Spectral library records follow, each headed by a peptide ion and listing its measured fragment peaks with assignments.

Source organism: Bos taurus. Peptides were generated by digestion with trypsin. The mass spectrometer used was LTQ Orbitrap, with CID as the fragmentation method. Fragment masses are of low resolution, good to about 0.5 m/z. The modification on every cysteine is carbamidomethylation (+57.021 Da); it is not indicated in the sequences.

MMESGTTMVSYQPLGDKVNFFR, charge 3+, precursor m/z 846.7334
268.20	39	?
292.02	54	?
332.11	40	?
399.24	51	?
405.82	73	?
425.12	32	?
474.03	34	?
478.69	33	?
491.46	43	?
498.84	53	?
500.14	53	?
541.57	29	?
588.33	30	?
596.98	122	y10^2
598.06	74	?
604.45	70	?
633.68	60	?
635.13	39	?
653.11	71	?
671.74	40	?
690.59	33	?
702.29	68	?
716.82	31	?
722.01	114	?
722.70	32	?
730.45	47	?
733.53	65	?
739.33	65	?
742.48	89	y12^2
744.09	36	?
747.46	36	?
752.12	51	?
757.43	30	?
764.67	56	?
771.66	91	?
773.44	32	?
774.49	49	?
779.30	43	?
786.08	238	y13^2
786.76	73	?
791.53	114	?
796.87	132	?
797.71	55	?
805.28	40	?
810.45	122	y6
811.40	38	y6 M+1
814.60	129	?
815.71	54	?
816.91	44	?
854.19	88	?
868.68	70	?
882.39	29	?
897.14	39	?
901.07	108	y15^2
901.89	82	?
919.82	57	?
932.59	80	?
951.82	445	y16^2
953.25	72	?
970.29	34	?
975.75	31	?
988.21	30	?
990.15	36	?
992.71	33	?
1002.35	404	y17^2
1009.06	37	?
1015.14	34	?
1021.52	111	y18-H2O^2
1022.89	62	?
1030.70	227	y18^2
1031.34	94	?
1053.08	165	?
1057.84	36	?
1065.15	273	y19-H2O^2
1070.75	79	?
1074.17	999	y19^2
1075.20	73	?
1076.75	32	?
1106.06	130	?
1112.11	170	?
1129.67	247	y20-H2O^2
1130.34	34	?
1136.71	48	?
1138.75	950	y20^2
1139.47	36	?
1145.84	78	?
1147.00	41	?
1152.03	63	?
1179.45	53	?
1187.04	30	?
1192.66	237	y10
1193.85	291	?
1194.81	70	?
1195.45	84	y21-H2O^2 or y21-NH3^2
1204.71	42	?
1302.23	62	?
1400.69	47	?
1485.32	57	?
1570.83	70	y13
1573.31	34	?
ID confidence: confident

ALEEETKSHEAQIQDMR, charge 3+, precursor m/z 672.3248
289.18	78	?
306.10	535	y2
307.12	38	?
370.15	40	?
454.45	47	?
459.73	62	?
460.58	59	?
482.09	38	?
501.43	46	?
505.60	45	?
514.16	38	?
522.09	57	?
530.83	42	?
532.19	47	?
535.59	51	?
549.39	191	y4
558.42	36	?
562.36	49	?
564.24	81	y9^2
569.24	40	?
572.64	83	?
577.85	71	?
578.70	71	?
580.00	50	?
583.59	69	?
599.43	115	?
602.50	64	?
604.03	36	?
605.12	83	?
608.01	96	y10^2
612.14	84	?
613.27	43	?
617.49	44	?
630.83	67	?
635.97	62	?
637.00	62	?
642.37	55	?
684.37	45	?
697.13	45	?
712.61	44	?
717.55	52	?
722.50	94	y12^2
725.15	58	?
734.82	75	?
749.82	43	?
754.12	48	?
755.10	92	?
763.49	44	?
766.17	44	?
769.64	82	?
771.65	36	?
772.49	48	?
773.66	73	?
777.78	66	?
778.61	60	?
783.51	47	?
786.83	87	y13^2
787.68	86	?
790.05	65	?
790.71	127	y6
795.57	87	?
801.72	38	?
803.28	65	?
812.41	45	?
820.21	73	?
825.65	45	?
831.88	45	?
833.92	69	?
841.51	43	?
842.62	190	y14-H2O^2
846.27	43	?
847.14	95	?
848.15	93	?
851.73	188	y14^2
852.55	84	?
855.60	999	b15^2
856.59	275	?
857.71	52	?
861.48	202	y7
862.44	70	y7 M+1
870.87	82	?
896.02	36	?
898.91	81	?
907.22	127	y15-H2O^2
908.14	53	?
909.53	38	?
911.95	53	?
915.84	229	?
916.78	246	?
920.65	36	?
940.88	36	?
950.79	36	?
972.81	69	?
990.44	76	?
991.42	70	?
1023.48	35	?
1025.65	50	b9
1112.62	40	?
1127.83	56	?
1138.65	47	?
ID confidence: confident

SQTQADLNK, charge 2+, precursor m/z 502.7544
147.15	62	y1
157.23	87	?
157.90	143	?
175.10	278	?
197.16	169	?
198.34	95	?
215.94	398	b2
225.33	71	?
226.03	74	?
227.32	52	?
238.13	130	?
242.01	210	?
243.04	78	?
255.02	101	?
258.21	55	?
261.09	112	y2
281.93	304	?
282.88	51	?
284.34	65	?
285.27	52	?
300.18	55	b3-NH3
327.16	52	?
328.34	150	?
329.29	81	?
330.60	87	?
335.93	64	?
337.93	82	?
355.21	51	?
356.10	202	?
358.88	61	?
367.27	98	?
374.21	100	y3
386.10	312	?
387.41	403	?
388.32	167	?
389.04	100	?
394.44	100	?
395.49	128	y7^2
397.38	63	?
399.83	76	?
401.76	90	?
403.05	74	?
412.00	81	?
414.94	59	?
422.98	68	?
427.97	84	?
431.50	99	?
437.49	64	?
438.45	82	?
440.61	64	?
441.61	114	?
445.16	61	b4
445.85	67	?
450.22	137	?
453.35	61	?
454.36	140	?
455.98	102	?
458.06	136	?
460.82	64	?
461.56	57	?
465.42	97	?
467.46	566	?
470.91	104	?
472.39	114	?
475.67	111	?
476.48	59	?
518.01	141	?
547.33	52	?
560.30	305	y5
575.53	75	?
577.87	78	?
579.39	73	?
596.34	164	?
616.32	112	?
631.56	84	?
643.63	62	?
646.11	55	?
647.22	65	?
656.05	54	?
660.44	172	?
661.40	77	?
671.56	70	?
682.38	61	?
688.48	999	y6
689.59	123	y6 M+1
726.10	64	?
732.62	75	?
743.48	101	?
744.70	60	?
762.35	98	?
763.42	68	?
771.53	125	?
772.61	138	?
789.46	915	y7
790.54	104	y7 M+1
804.40	61	?
809.79	64	?
857.80	114	?
858.54	62	b8
874.38	71	?
ID confidence: fairly confident

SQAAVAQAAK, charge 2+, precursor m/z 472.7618
147.16	40	y1
165.87	39	?
175.15	239	?
180.90	102	?
199.08	45	b2-NH3
204.16	49	?
216.20	292	b2
221.00	48	?
223.24	43	?
226.25	56	?
229.20	45	?
234.07	59	?
244.25	75	?
251.18	74	?
270.03	37	?
273.43	51	?
284.35	65	?
287.17	147	b3
298.09	64	?
305.30	35	?
315.79	32	?
323.41	35	?
326.92	56	?
340.62	34	?
341.66	47	?
349.07	44	?
357.34	85	?
358.05	84	?
359.60	64	?
362.15	74	?
367.00	37	?
373.63	56	?
383.96	32	?
386.84	95	?
400.52	121	?
402.77	67	?
404.26	41	?
412.90	49	?
415.25	106	?
416.49	86	?
417.24	42	y4
423.04	42	?
426.49	53	?
429.09	37	?
430.62	49	?
433.42	47	?
437.13	93	?
438.35	97	?
439.44	86	?
440.34	71	?
441.66	90	?
444.05	62	?
444.97	106	?
446.32	204	?
475.31	41	?
488.41	455	y5
505.21	49	?
506.51	35	?
514.39	202	?
522.93	46	?
523.54	34	?
531.50	53	?
542.09	107	?
556.90	125	?
561.95	71	?
563.03	62	?
566.39	100	?
567.45	180	?
569.23	51	?
575.31	34	?
577.00	64	?
585.60	38	?
587.55	494	y6
594.16	109	?
595.19	233	?
599.28	41	?
599.95	47	?
609.98	34	?
623.53	78	?
625.69	33	?
634.21	48	?
643.07	35	?
644.86	38	?
651.71	94	?
658.30	368	y7
667.12	52	?
671.59	68	?
674.40	40	?
677.44	58	?
695.41	283	?
697.45	149	?
716.44	34	?
729.49	999	y8
731.51	126	?
742.82	37	?
780.61	32	?
786.49	33	?
798.66	58	?
808.40	114	?
840.59	46	?
ID confidence: confident

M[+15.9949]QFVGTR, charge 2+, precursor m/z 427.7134
147.06	12	?
165.09	36	?
175.16	14	?
230.91	13	?
242.14	25	?
247.30	11	?
259.16	105	y2-NH3 or b2-NH3
276.12	301	b2 or y2
290.16	31	y5^2
292.03	23	?
302.18	21	?
304.22	17	?
350.45	13	?
355.56	19	?
361.36	28	?
362.15	10	?
375.28	16	?
386.64	16	?
395.59	11	?
432.36	11	?
440.49	47	?
448.28	19	?
474.45	11	?
487.89	11	?
493.60	16	?
523.48	25	?
524.59	32	?
540.20	13	?
561.31	67	?
562.34	20	?
567.69	14	?
579.34	999	y5
580.36	19	y5 M+1
624.48	33	?
642.55	24	?
699.41	22	?
ID confidence: fairly confident